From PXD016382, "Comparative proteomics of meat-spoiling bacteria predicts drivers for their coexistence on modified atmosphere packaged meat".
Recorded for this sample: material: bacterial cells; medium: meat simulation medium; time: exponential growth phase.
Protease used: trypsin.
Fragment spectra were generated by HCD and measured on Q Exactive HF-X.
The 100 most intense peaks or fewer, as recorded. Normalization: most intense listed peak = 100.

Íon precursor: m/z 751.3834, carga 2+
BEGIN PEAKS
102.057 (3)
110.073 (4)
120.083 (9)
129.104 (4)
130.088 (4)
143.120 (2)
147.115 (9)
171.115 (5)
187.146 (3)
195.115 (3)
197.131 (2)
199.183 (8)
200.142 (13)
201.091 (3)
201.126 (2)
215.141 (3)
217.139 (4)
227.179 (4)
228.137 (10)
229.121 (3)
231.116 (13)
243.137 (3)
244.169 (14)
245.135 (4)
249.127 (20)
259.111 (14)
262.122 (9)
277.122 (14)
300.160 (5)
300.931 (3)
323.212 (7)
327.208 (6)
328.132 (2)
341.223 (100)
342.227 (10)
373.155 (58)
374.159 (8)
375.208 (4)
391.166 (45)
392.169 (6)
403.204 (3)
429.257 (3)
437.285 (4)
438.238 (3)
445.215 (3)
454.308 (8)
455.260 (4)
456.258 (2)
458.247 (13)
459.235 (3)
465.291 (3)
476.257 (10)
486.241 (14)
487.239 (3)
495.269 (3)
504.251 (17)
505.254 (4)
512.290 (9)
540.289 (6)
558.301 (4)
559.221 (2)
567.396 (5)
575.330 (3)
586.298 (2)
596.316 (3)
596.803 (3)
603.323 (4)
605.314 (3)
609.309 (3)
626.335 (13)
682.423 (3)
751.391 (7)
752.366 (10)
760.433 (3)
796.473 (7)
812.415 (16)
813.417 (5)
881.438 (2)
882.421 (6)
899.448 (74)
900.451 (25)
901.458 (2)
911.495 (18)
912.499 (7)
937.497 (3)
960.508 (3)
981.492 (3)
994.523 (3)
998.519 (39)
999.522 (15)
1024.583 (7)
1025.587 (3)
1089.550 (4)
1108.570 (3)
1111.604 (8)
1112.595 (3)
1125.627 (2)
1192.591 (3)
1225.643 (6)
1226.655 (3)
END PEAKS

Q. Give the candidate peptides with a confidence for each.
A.
1. EFNLVSWNGNPPK [0.99]

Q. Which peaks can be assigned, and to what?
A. 102.057: a1; 120.083: immonium F; 129.104: y1-H2O; 130.088: y1-NH3; 147.115: y1; 195.115: int. PP; 200.142: int. NL-CO; 228.137: int. NL; 244.169: y2; 249.127: a2; 259.111: b2-H2O; 262.122: int. FN; 277.122: b2; 323.212: y3-H2O; 327.208: int. NLV; 341.223: y3; 342.227: y3 isotope; 373.155: b3-H2O; 374.159: b3-H2O isotope; 375.208: int. FNL; 391.166: b3; 392.169: b3 isotope; 438.238: y4-NH3; 476.257: a4; 486.241: b4-H2O; 487.239: int. VSWN; 504.251: b4; 505.254: b4 isotope; 512.290: y5; 575.330: a5; 586.298: b5-NH3; 603.323: b5; 609.309: y6-NH3; 626.335: y6; 812.415: y7; 813.417: y7 isotope; 881.438: y8-H2O; 882.421: y8-NH3; 899.448: y8; 900.451: y8 isotope; 901.458: y8 2nd isotope; 981.492: y9-NH3; 998.519: y9; 999.522: y9 isotope; 1111.604: y10; 1225.643: y11; 1226.655: y11 isotope

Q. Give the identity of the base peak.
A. Peak m/z 341.223 -> y3: the last 3 residues (PPK), charge 1+.

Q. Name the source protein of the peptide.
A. YdbC family protein (CKN69_10895, A0A2R8A0P0, Carnobacterium divergens), residues 26 to 38.

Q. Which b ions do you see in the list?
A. b2, b3, b4 and b5.

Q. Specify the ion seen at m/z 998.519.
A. The signal at m/z 998.519 corresponds to y9, namely the last 9 residues (VSWNGNPPK), charge 1+.